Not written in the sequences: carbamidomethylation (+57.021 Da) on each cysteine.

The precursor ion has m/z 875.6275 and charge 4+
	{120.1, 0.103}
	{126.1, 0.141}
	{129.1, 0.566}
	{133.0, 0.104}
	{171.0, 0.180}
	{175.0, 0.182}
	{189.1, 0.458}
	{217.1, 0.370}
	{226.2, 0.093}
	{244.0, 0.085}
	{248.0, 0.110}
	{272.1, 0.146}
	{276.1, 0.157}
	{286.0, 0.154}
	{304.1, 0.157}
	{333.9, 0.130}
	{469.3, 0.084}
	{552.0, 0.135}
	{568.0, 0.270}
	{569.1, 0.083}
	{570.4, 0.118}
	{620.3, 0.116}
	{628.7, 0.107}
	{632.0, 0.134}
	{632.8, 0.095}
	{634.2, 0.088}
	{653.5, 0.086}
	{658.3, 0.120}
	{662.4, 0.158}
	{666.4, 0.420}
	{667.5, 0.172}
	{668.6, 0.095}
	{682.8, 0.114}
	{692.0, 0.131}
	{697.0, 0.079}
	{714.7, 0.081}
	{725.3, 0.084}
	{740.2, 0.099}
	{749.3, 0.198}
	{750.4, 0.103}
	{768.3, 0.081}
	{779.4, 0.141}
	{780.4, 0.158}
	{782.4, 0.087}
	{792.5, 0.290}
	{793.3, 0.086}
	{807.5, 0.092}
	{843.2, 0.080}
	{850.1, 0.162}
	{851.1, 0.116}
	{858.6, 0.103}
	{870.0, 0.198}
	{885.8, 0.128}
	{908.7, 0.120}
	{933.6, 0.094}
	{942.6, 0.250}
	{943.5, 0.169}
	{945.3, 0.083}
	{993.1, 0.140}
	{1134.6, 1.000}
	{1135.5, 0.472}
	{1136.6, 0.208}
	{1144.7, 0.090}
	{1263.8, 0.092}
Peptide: SESCSEDKCETDSTNADSSFKPEELPHKER
Certainty: 99%
PTMs: only the fixed ones
Theoretical neutral mass: 3498.4787 Da
Precursor mass error: +0.6 ppm
Bond coverage: 12 of 29
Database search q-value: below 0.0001
From protein: Biorientation of chromosomes in cell division protein 1-like 1 (Bod1l, E9Q6J5)
Protein positions: 862-891
Protein's organism: Mus musculus
Neutral mass: 3498.481 Da
Marked peaks: 175.0 [y1], 666.4 [y5], 333.9 [y5++], 779.4 [y6], 1134.6 [y9], 568.0 [y9++], 632.0 [y10++], 792.5 [y13++], 850.1 [y14++], 942.6 [y16++], 993.1 [y17++], 1144.7 [y20++], 217.1 [b2], 714.7 [b12++], 933.6 [y16-H2O++], 189.1 [a2], 304.1 [y2 or b3], 120.1 [immonium F], 667.5 [y5 isotope], 1135.5 [y9 isotope]

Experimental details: This sample is of Mus musculus origin. C2C12 myotube nuclear extracts incubated with His-tagged PGC-1α CTD (or no bait), RNase A or RNasin pretreatment; His pull-down, TCA precipitation, trypsin digest, C18 cleanup; nanoLC-MS/MS DDA on Orbitrap Fusion Lumos; Progenesis export. Digestion was done with trypsin. Fragment tolerance: 0.5 m/z.